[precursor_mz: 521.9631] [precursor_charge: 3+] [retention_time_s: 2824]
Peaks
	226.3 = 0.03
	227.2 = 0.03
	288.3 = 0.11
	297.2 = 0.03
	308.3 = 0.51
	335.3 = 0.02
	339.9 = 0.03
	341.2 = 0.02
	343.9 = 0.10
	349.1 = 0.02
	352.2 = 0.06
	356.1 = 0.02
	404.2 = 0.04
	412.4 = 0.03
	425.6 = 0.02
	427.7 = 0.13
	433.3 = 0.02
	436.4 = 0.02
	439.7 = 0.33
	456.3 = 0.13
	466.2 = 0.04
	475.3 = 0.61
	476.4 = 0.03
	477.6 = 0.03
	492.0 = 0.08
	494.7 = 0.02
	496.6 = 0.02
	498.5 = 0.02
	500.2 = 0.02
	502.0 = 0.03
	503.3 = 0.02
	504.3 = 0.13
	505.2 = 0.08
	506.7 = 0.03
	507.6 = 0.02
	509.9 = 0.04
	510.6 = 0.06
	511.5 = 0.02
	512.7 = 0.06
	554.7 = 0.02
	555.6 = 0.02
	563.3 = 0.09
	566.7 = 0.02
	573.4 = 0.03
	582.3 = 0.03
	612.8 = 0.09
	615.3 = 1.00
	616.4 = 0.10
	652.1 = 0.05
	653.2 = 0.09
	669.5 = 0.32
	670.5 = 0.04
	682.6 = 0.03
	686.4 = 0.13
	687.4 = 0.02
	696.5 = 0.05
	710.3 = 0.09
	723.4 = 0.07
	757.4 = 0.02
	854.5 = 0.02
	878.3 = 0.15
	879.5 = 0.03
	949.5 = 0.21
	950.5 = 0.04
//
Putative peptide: ILLVE(+14.02)AGPAAPDDLR (fairly confident, 90%)
Modified residues: methylation on E5
Chemical formula: C70H118N18O22
Calculated monoisotopic mass: 1562.8668 Da
Share of listed intensity explained: 77%
Residues the ladder does not order: P11-D13, L14-R15
Peak identities:
288.3	y2
308.3	y5^2+
343.9	y6^2+
404.2	b8^2+
427.7	y8^2+
439.7	b9^2+
456.3	y9^2+
475.3	b10^2+
492.0	y10^2+
500.2	y4-H2O
563.3	y11^2+
582.3	b5
612.8	y12^2+
615.3	y5
616.4	y5 13C
653.2	b6
669.5	y13^2+
686.4	y6 or b14-H2O^2+
710.3	b7
757.4	y7
854.5	y8
878.3	b9
879.5	b9 13C
949.5	b10
950.5	b10 13C

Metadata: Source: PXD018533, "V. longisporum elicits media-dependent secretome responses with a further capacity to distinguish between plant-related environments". Source species: Verticillium longisporum. Recorded for this sample: strain: Vl43; material: culture supernatant (exoproteome); medium: simulated xylem medium; time: 4 days in test medium after 4 days pre-culture. Proteins were cut into peptides with trypsin. MS/MS on LTQ Orbitrap Velos, fragmentation by CID. MS2 resolution: low (0.5 m/z tolerance).